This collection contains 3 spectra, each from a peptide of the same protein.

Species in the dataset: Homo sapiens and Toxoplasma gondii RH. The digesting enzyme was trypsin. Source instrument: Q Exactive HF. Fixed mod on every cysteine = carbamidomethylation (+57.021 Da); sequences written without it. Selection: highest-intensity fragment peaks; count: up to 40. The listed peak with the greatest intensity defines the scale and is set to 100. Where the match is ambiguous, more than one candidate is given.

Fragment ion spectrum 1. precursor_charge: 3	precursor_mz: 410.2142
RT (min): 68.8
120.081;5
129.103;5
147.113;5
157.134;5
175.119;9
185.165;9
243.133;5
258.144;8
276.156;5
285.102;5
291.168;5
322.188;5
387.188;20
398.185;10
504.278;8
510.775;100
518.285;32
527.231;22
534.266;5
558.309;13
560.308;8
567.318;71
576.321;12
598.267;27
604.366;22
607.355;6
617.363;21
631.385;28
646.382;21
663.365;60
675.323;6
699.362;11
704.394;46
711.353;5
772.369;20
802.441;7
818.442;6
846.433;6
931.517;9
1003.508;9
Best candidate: M[+15.9949]HLEALLEEK
Certainty: very strong
Runners-up: none in contention
Interpreted peaks: 147.113 y1 | 276.156 y2 | 518.285 y4 | 285.102 b2 | 398.185 b3 | 527.231 b4 | 598.267 b5 | 711.353 b6 | 129.103 y1-H2O | 258.144 y2-H2O | 387.188 y3-H2O | 534.266 b5-CH4SO

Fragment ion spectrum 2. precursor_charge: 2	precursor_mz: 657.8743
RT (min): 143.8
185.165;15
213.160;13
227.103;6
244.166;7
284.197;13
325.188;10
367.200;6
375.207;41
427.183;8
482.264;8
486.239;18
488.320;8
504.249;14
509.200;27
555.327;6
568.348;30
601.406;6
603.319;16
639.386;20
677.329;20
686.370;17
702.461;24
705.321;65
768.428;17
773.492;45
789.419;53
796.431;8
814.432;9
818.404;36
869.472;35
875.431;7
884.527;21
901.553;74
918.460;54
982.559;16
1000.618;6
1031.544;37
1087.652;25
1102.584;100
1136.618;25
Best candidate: LVALESVVEPMK
Certainty: very strong
Runners-up: none in contention
Interpreted peaks: 375.207 y3 | 504.249 y4 | 603.319 y5 | 789.419 y7 | 918.460 y8 | 1031.544 y9 | 1102.584 y10 | 213.160 b2 | 284.197 b3 | 486.239 y4-H2O | 185.165 a2

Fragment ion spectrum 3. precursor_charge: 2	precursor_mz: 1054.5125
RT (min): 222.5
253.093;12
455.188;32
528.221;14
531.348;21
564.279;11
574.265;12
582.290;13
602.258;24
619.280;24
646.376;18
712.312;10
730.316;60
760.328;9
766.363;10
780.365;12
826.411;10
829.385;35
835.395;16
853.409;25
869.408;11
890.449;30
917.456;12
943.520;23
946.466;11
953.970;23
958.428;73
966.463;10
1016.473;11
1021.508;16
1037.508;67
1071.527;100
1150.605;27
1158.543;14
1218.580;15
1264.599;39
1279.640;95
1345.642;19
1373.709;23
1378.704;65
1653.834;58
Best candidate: TTHDFQVELFEDDASLLK
Certainty: very strong
Runners-up: none in contention
Interpreted peaks: 531.348 y5 | 646.376 y6 | 890.449 y8 | 1037.508 y9 | 1150.605 y10 | 1279.640 y11 | 1378.704 y12 | 1653.834 y14 | 455.188 b4 | 602.258 b5 | 730.316 b6 | 829.385 b7 | 958.428 b8 | 1218.580 b10 | 712.312 b6-H2O | 574.265 a5 | 253.093 int. HD | 528.221 int. HDFQ

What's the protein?
DnaK family protein (BN1205_067845, V4ZFG5, Toxoplasma gondii).

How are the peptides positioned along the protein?
MHLEALLEEK (391-400), TTHDFQVELFEDDASLLK (539-556), LVALESVVEPMK (769-780).

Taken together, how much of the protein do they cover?
40 of 955 residues (4%).